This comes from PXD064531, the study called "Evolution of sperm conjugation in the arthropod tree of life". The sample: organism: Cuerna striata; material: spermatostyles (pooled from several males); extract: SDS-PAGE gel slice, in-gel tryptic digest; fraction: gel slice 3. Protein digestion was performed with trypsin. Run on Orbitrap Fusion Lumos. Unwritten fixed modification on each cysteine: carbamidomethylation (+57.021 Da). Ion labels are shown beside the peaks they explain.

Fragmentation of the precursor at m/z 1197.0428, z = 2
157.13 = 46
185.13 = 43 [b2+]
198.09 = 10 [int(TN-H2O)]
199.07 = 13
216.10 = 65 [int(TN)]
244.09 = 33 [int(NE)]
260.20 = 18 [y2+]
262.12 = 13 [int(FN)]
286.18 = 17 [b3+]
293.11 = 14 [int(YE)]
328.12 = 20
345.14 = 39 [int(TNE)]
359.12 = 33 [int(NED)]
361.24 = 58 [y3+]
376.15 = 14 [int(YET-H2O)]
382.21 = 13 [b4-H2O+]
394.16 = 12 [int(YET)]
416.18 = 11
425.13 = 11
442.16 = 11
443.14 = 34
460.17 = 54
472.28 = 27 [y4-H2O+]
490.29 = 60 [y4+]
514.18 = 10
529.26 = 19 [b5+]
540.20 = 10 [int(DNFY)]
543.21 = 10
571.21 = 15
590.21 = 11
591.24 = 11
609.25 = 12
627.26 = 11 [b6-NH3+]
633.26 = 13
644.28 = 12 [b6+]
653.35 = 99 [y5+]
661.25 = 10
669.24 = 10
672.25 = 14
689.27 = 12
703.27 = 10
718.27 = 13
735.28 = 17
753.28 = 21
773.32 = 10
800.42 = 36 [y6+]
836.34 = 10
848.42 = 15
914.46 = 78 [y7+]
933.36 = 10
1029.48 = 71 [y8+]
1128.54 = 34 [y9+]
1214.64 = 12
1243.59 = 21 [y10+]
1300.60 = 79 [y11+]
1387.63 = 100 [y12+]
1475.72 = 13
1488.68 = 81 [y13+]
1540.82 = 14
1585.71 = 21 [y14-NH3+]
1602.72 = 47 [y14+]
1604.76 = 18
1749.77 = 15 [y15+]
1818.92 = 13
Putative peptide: AITNEDFNTSGDVDNFYETLK - confident
Modifications: none
Precursor mass error: +0.2 ppm
Share of listed intensity explained: 70%
Bond coverage: 17 of 20
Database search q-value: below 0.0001
Source protein: Transgelin (g.10536, A0A1B6FMU2)
Position in protein: 37-57
Observed mass: 2392.071 Da